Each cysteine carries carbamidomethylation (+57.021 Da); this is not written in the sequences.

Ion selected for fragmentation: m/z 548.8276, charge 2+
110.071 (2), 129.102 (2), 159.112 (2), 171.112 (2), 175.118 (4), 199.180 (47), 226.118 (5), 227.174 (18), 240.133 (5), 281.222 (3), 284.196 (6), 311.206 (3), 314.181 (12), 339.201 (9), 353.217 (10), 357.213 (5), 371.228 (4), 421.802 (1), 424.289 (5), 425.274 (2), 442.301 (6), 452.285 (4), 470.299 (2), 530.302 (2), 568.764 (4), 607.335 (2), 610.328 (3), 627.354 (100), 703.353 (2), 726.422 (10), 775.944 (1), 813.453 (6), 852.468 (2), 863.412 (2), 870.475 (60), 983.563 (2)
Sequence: LLGSVPANVAR - 99%
Modified residues: none
Precursor error: +0.6 ppm
Explained intensity: 86%
Cleavages seen: 7 of 10
Protein match: UspA domain protein (MSMEI_3722, I7GAK0)
Species: Mycolicibacterium smegmatis
Measured neutral mass: 1095.641 Da
Residues the ladder does not order: A7-A10
Peak assignments: 171.112 -> internal LG, 175.118 -> y1, 199.180 -> a2, 227.174 -> b2, 284.196 -> b3, 314.181 -> y6++, 353.217 -> b4-H2O, 357.213 -> internal LGSV, 371.228 -> b4, 442.301 -> a5, 452.285 -> b5-H2O, 470.299 -> b5, 530.302 -> y5, 610.328 -> y6-NH3, 627.354 -> y6, 726.422 -> y7, 813.453 -> y8, 852.468 -> y9-H2O, 870.475 -> y9, 983.563 -> y10

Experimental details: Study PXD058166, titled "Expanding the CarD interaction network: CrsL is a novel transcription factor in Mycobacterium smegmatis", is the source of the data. Sample origin: Mycolicibacterium smegmatis. Sample conditions: material: cells; genotype: ApeB-FLAG; treatment: anhydrotetracycline induction; dose: 10 ng/mL anhydrotetracycline; time: stationary phase (24 h); medium: Middlebrook 7H9 with 0.2% glycerol and 0.05% Tween 80; extract: anti-FLAG immunoprecipitation eluate. Enzyme: trypsin. Mass spectrometer: Orbitrap Fusion Lumos. Fragmentation method: HCD.